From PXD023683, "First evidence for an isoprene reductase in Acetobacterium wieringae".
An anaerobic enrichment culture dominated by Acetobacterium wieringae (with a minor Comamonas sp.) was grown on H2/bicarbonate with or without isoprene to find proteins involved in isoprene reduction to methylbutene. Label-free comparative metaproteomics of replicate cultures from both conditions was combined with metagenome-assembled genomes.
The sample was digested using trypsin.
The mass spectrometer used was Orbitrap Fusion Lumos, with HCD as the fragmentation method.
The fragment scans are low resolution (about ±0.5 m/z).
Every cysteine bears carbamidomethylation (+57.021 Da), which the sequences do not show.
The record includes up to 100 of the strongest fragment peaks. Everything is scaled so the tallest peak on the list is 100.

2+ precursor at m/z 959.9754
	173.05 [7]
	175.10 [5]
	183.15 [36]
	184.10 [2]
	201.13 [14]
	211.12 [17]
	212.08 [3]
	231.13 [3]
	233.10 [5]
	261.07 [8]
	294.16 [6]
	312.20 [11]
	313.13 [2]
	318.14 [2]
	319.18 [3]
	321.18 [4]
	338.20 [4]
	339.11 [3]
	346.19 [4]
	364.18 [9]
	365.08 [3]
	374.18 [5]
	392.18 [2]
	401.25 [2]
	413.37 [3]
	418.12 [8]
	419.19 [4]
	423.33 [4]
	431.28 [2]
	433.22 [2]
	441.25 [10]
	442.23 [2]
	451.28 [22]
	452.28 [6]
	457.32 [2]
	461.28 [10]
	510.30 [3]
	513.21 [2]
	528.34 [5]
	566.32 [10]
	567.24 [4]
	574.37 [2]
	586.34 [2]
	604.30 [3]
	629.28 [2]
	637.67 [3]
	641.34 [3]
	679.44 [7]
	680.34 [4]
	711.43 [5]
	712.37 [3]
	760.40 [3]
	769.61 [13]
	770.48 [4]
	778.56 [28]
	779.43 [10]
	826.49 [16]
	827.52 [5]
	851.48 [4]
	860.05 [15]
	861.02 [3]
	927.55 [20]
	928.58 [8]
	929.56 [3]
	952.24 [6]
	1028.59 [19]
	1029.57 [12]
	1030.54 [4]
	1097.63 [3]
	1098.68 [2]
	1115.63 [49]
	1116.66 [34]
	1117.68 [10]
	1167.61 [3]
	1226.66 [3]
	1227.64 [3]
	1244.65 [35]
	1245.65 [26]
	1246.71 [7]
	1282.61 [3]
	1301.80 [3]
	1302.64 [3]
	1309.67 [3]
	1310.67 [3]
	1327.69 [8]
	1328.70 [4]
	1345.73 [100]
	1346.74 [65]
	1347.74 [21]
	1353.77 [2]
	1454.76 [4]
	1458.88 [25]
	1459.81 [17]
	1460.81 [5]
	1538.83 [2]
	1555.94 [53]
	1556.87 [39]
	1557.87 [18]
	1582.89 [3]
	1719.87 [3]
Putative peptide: AEYPITESTTFLDLYR
Confidence: 99%
Elemental formula: C88H131N19O29; Calculated mass: 1917.9360 Da; Precursor mass error: +0.1 ppm; Share of listed intensity explained: 73%; Backbone bonds with an ion: 14 of 15; Residues the ladder does not order: A1-E2
Assignments: a2+ (173.05), y1+ (175.10), b2-H2O+ (183.15), b2+ (201.13), y2-NH3+ (321.18), y2+ (338.20), b3-H2O+ (346.19), b3+ (364.18), b3+ iso1 (365.08), y3+ (451.28), y3+ iso1 (452.28), b4+ (461.28), y4+ (566.32), y4+ iso1 (567.24), b5+ (574.37), y5+ (679.44), y5+ iso1 (680.34), y13-H2O++ (769.61), y13++ (778.56), y6+ (826.49), y6+ iso1 (827.52), y14++ (860.05), y7+ (927.55), y7+ iso1 (928.58), y8+ (1028.59), y8+ iso1 (1029.57), y9-H2O+ (1097.63), y9+ (1115.63), y9+ iso1 (1116.66), y10-H2O+ (1226.66), y10-NH3+ (1227.64), y10+ (1244.65), y10+ iso1 (1245.65), y11-H2O+ (1327.69), y11+ (1345.73), y11+ iso1 (1346.74), b12+ (1353.77), y12+ (1458.88), y12+ iso1 (1459.81), y13-NH3+ (1538.83), y13+ (1555.94), y13+ iso1 (1556.87)